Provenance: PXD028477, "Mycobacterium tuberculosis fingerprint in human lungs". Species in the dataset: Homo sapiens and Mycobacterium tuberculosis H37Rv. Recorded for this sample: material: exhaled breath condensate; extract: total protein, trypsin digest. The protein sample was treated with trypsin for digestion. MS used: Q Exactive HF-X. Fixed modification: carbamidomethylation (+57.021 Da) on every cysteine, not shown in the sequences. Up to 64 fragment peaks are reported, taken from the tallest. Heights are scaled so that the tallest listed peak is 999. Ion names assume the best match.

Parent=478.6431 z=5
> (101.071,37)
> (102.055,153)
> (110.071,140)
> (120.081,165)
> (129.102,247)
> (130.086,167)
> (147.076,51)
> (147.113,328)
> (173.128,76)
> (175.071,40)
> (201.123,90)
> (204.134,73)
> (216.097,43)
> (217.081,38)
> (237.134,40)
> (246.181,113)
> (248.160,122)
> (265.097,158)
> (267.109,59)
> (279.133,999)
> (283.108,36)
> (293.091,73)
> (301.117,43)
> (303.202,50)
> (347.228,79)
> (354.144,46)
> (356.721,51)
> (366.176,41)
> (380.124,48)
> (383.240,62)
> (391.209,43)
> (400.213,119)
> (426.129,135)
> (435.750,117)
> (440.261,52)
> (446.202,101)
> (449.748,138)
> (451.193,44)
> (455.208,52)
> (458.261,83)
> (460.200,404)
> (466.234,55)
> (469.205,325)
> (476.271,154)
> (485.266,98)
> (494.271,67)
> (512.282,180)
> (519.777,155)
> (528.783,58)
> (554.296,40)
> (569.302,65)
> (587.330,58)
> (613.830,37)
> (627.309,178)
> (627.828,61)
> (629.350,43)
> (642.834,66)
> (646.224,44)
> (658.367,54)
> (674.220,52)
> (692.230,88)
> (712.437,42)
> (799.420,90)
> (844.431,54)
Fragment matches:
147.113 → y1
204.134 → y2
303.202 → y3
440.261 → y4
587.330 → y5
658.367 → y6
844.431 → y8
466.234 → y9 2+
799.420 → b7
400.213 → b7 2+
449.748 → b8 2+
485.266 → b9 2+
528.783 → b10 2+
642.834 → b12 2+
129.102 → y1-H2O
130.086 → y1-NH3
391.209 → b7-H2O 2+
519.777 → b10-H2O 2+
102.055 → imm(E)
110.071 → imm(H)
120.081 → imm(F)
Rank 1: LRHTFSGVASVESSSGEAFHVGK (99%)
Mods: none | Precursor error: -1.3 ppm | Matched intensity: 34% | Protein's organism: Bos taurus | Neutral mass: 2388.179 Da | Residues whose order the peaks leave open: L1-G7, V11-E12, G16-E17